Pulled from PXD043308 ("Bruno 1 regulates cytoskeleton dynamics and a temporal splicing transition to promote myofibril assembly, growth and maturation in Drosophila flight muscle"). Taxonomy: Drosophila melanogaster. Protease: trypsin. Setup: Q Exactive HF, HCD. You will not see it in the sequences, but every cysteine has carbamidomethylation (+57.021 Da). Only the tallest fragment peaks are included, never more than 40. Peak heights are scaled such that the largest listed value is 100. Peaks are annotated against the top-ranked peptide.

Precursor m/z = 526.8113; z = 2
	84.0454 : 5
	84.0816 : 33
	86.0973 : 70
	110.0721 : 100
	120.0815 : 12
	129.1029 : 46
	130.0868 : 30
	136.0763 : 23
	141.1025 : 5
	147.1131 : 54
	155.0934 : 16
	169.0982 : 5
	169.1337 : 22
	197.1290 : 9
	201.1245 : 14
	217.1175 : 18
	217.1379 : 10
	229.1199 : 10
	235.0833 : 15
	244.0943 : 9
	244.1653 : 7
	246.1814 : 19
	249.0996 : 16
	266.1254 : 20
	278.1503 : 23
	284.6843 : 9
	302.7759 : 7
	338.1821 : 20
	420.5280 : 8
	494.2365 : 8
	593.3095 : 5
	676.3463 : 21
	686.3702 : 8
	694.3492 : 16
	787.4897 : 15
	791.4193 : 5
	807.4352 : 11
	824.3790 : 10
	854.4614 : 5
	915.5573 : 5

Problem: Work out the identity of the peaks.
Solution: 147.1131 = y(1) +K, 246.1814 = y(2) +V, 787.4897 = y(7), 915.5573 = y(8) +Q, 266.1254 = b(2) +HQ, 494.2365 = b(4) +LD, 593.3095 = b(5) +V, 694.3492 = b(6) +T, 807.4352 = b(7) +L, 129.1029 = y(1)-H2O, 130.0868 = y(1)-NH3, 249.0996 = b(2)-NH3, 676.3463 = b(6)-H2O, 201.1245 = VT internal, 229.1199 = LD internal, 84.0454 = imm(Q-NH3), 84.0816 = imm(K-NH3), 86.0973 = imm(L/I), 110.0721 = imm(H)

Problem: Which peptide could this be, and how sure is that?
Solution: HQLDVTLVK, high, 99%

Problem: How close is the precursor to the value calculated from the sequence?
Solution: The mass error is +5.2 ppm, as the calculated m/z is 526.8086.

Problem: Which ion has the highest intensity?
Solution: At m/z 110.0721 the ion is imm(H), which denotes the immonium ion of histidine.